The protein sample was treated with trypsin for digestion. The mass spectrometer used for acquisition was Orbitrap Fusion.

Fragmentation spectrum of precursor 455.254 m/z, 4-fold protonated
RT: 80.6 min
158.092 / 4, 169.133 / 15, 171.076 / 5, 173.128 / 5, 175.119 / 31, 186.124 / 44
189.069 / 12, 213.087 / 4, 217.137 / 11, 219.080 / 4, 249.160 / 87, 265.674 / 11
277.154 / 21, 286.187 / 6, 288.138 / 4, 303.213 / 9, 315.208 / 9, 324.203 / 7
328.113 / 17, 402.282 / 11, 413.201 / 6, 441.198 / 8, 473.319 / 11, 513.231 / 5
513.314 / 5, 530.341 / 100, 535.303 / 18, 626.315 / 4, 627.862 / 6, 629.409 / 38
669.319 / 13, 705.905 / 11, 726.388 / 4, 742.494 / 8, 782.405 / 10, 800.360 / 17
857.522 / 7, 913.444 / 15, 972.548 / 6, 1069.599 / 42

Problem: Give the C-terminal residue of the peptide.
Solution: Arginine, i.e. R.

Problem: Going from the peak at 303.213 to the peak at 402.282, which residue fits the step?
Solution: Subtraction gives 99.069, which matches the residue mass of valine (V) (99.068).

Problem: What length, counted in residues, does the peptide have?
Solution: 17 residues long.

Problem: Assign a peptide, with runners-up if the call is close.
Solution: YLMGVGKPDDIVGAVKR, probability 0.99

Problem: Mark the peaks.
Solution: y5 530.341, a2 249.160, internal GK 186.124, y10 1069.599, y6 629.409, y1 175.119, b2 277.154, y10(2+) 535.303, internal PDD 328.113, internal MG 189.069, y3 402.282, y5(2+) 265.674, y4 473.319, y14(2+) 705.905, y6(2+) 315.208, y2 303.213, internal PDDI 441.198, y7 742.494, y8 857.522, y12(2+) 627.862, y2-17 286.187, y9 972.548, y5-17 513.314, internal PD 213.087, y1-17 158.092, internal MGV 288.138

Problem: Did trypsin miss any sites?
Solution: Missed cleavage count: 1; located after K16.

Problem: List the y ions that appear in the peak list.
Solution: y1, y2, y3, y4, y5, y6, y7, y8, y9, y10, y12 and y14.